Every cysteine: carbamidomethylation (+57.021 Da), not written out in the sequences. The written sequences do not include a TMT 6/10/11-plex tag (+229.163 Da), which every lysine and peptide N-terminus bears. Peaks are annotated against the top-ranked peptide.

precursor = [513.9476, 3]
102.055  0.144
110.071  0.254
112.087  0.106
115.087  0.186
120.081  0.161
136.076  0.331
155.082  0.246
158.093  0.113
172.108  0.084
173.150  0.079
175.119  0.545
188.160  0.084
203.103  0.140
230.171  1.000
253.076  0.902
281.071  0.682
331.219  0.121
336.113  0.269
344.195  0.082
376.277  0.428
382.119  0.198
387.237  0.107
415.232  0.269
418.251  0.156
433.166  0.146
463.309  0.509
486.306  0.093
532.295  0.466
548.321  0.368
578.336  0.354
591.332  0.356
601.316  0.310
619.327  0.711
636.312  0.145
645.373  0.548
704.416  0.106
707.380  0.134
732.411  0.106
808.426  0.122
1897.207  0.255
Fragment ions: 376.277: y1 +K; 463.309: y2 +S; 578.336: y3 +D; 707.380: y4 +E; 808.426: y5 +T; 331.219: b1 +T; 418.251: b2 +S; 532.295: b3 +N; 619.327: b4 +S; 732.411: b5 +L; 601.316: b4-H2O; 591.332: a4; 704.416: a5; 102.055: E immonium; 230.171: whole tag
Rank 1: TSNSLTEDSK
Match confidence: very strong
Modified residues: only the fixed ones
Elemental formula: C58[13C]8H112N14[15N]2O25
Theoretical neutral mass: 1538.8194 Da
Intensity explained: 44%
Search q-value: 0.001
Precursor neutral mass: 1538.821 Da
Stretches of unproven order: none

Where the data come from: Sampled organism(s): Homo sapiens. Conditions of this sample: strain: iPSC line with NKX2-1 GFP and SFTPC tdTomato reporters; material: iPSC-derived alveolar epithelial type 2 cells; genotype: doxycycline-inducible KRAS G12D in AAVS1; extract: whole proteome; tmt mix: doxycycline vs vehicle. The protease used was trypsin. The spectra were recorded on Q Exactive HF-X. The peak lists were processed by MaxQuant, which moves fragments of known charge to their 1+ m/z.